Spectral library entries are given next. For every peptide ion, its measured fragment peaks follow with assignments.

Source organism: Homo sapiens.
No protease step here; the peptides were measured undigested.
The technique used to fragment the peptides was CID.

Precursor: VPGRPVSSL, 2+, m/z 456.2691
(151.1302 2)
(169.1338 2) a2
(178.2437 2)
(197.1282 3) b2
(199.1081 2)
(219.1340 3) y2
(299.2078 2)
(313.1966 1)
(341.1872 2)
(347.7068 4)
(356.2098 1)
(356.7125 5)
(376.7241 2)
(381.7163 2) b8-H2O^2+
(388.7242 3)
(390.2138 2)
(390.7220 5) b8^2+
(397.2383 4)
(397.7308 6) y8-H2O^2+
(399.2290 2)
(399.7267 3)
(405.2386 2) y4
(406.2335 2)
(406.7348 100) y8^2+
(410.2514 3) b4
(429.8801 3)
(430.2144 1)
(433.2666 3)
(438.2587 3)
(438.7551 1)
(502.2886 3) y5
(528.3351 1)
(584.4139 4)
(606.3721 5) b6
(620.3781 1)
(623.3612 1)
(624.3830 2)
(625.3843 4)
(675.3952 1) b7-H2O
(681.3708 1)
(693.4039 4) b7
(711.4158 1)
(712.4186 3)
(715.4105 15) y7
(722.4309 2)
(724.3342 1)
(740.5057 1)
(742.4499 2)
(780.4351 3) b8
(812.4637 9) y8
Conf.: 0.99

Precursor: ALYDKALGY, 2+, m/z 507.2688
(151.1334 7)
(157.1338 9) a2
(178.2400 2)
(178.2500 3)
(182.0812 5) y1
(185.1286 15) b2
(193.0967 2)
(228.1340 3)
(229.1178 3)
(239.1026 13) y2
(246.1447 8)
(271.1398 2)
(301.0599 2)
(303.1697 4)
(342.2122 2)
(348.1914 5) b3
(352.1869 3) y3
(359.2291 3)
(392.2276 2)
(415.2089 11) y7^2+
(418.7558 4)
(427.2656 4)
(427.7646 5)
(432.2591 4)
(432.7530 15)
(441.2639 14)
(441.7073 3)
(441.7610 15)
(448.7645 3)
(450.2561 2)
(450.7580 2)
(463.2200 3) b4
(483.8078 2)
(484.3016 3)
(484.7667 3)
(488.3076 3)
(488.7235 2)
(489.2949 3)
(489.7105 2)
(490.2945 10)
(491.0544 7)
(526.3102 5)
(551.3182 3) y5
(591.3152 3) b5
(597.3371 2)
(639.3924 3)
(644.4096 8)
(654.3943 9)
(662.3513 4) b6
(666.3468 17) y6
(696.4158 7)
(743.4752 7)
(751.4135 2)
(753.4108 2)
(767.4780 23)
(775.4353 29) b7
(783.4496 5)
(814.5247 3)
(829.4098 100) y7
(832.4573 14) b8
(847.4185 2)
(866.4966 3)
(881.5217 4)
(882.5116 10)
Conf.: 0.99

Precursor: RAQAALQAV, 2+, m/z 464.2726
(151.1347 4)
(178.2403 2)
(178.2503 2)
(189.1234 11) y2
(219.1482 1)
(242.1493 2) int. LQ
(299.1706 2) y3-H2O
(300.1552 2) y3-NH3
(306.1840 3) b6^2+
(316.1860 2)
(317.1815 10) y3
(349.1903 1)
(356.2042 2) b3
(361.7004 2) b7-NH3^2+
(370.2137 11) b7^2+
(387.7194 1)
(389.7498 2)
(391.2367 2)
(391.7352 4)
(396.7269 1) b8-H2O^2+
(397.2191 12) b8-NH3^2+
(399.7493 1)
(405.7324 100) b8^2+
(406.2013 1)
(406.6968 1)
(408.0109 1)
(427.2416 2) b4
(428.2127 2)
(430.2655 8) y4
(431.0871 5)
(441.2691 4)
(446.1204 1)
(446.7550 4)
(447.1182 96)
(482.7895 1)
(498.2779 11) b5
(572.3397 1) y6
(611.3622 20) b6
(612.3103 3)
(680.3617 2)
(739.4211 33) b7
(810.4581 10) b8
Conf.: 0.99